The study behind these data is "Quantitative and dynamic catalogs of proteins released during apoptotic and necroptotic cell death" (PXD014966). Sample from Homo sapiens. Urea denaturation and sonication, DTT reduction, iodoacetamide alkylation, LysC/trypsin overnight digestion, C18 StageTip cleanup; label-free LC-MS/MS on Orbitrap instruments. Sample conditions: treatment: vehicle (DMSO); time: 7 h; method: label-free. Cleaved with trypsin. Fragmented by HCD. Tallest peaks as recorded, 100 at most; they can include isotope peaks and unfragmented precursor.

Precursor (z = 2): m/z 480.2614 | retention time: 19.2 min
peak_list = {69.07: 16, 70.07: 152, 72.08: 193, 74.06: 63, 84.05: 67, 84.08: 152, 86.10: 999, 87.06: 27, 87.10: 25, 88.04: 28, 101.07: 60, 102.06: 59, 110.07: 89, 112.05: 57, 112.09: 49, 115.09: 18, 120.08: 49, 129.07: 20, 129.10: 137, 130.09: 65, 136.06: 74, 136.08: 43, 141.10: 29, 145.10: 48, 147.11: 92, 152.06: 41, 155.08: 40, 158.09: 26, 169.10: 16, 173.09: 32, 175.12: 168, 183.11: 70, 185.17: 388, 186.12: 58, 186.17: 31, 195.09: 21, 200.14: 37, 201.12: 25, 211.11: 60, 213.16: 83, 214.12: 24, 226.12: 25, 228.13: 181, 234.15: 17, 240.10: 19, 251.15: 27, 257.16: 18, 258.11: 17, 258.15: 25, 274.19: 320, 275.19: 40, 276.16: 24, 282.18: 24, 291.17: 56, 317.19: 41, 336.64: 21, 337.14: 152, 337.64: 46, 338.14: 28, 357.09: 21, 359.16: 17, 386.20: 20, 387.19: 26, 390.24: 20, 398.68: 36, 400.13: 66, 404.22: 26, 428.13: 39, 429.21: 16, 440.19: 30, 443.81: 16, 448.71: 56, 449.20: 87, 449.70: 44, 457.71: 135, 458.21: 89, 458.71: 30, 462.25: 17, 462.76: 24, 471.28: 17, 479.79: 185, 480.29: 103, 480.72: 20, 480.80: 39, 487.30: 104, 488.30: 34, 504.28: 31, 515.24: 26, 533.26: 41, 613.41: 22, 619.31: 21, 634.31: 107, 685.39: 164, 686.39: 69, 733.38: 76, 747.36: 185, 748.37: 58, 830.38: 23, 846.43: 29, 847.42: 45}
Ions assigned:
ion	m/z
imm. V	72.08
imm. K-NH3	84.08
imm. L/I	86.10
imm. N	87.06
imm. L/I isotope	87.10
imm. D	88.04
y(1)-H2O	129.10
y(1)-NH3	130.09
y(1)	147.11
a(2)	185.17
a(2) isotope	186.17
b(2)	213.16
int. VGA	228.13
y(2)	234.15
y(3)	291.17
y(4)	390.24
y(5)	504.28
y(6)	619.31
y(8)	747.36
y(8) isotope	748.37
y(9)	846.43
Shortlist: {"IVGADNVGSK": "98%"}
Modified residues: none
Precursor mass error: -0.1 ppm
Bond coverage: 8 of 9
Specificity: one end was not made by the enzyme
Order not fixed by the main ion series: G3-A4